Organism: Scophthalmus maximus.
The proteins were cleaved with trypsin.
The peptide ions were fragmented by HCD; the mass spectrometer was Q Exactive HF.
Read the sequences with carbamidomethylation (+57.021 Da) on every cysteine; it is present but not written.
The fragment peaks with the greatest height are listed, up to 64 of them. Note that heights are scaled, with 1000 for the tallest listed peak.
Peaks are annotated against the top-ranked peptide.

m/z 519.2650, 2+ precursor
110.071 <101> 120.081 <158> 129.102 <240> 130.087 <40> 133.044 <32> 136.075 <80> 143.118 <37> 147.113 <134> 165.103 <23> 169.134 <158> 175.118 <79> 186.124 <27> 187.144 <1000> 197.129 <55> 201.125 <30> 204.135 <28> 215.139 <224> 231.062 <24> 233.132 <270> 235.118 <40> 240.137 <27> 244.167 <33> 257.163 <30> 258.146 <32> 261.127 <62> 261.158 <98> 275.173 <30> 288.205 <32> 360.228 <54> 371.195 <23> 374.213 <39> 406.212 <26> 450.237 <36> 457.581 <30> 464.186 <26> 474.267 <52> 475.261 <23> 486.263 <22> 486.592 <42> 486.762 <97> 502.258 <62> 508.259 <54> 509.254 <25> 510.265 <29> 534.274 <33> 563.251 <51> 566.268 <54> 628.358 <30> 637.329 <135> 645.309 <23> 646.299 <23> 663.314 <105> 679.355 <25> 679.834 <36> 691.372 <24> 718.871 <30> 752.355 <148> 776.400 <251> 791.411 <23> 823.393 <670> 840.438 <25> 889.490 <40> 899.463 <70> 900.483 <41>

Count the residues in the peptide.
Residue count: 10.

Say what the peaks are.
y1 (147.113), y2 (204.135), y3 (261.158), y4 (360.228), y5 (474.267), y6 (637.329), y7 (752.355), y8 (823.393), b2 (215.139), y1-H2O (129.102), y1-NH3 (130.087), y2-H2O (186.124), b2-H2O (197.129), a2 (187.144), precursor-H2O++ (510.265), immonium Y (136.075)

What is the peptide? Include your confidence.
TLADYNVGGK, secure, 99%

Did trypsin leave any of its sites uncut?
None were missed.

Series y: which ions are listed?
y1, y2, y3, y4, y5, y6, y7 and y8.

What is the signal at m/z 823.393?
The peak at m/z 823.393 belongs to y8, i.e. the last 8 residues (ADYNVGGK), charge 1+.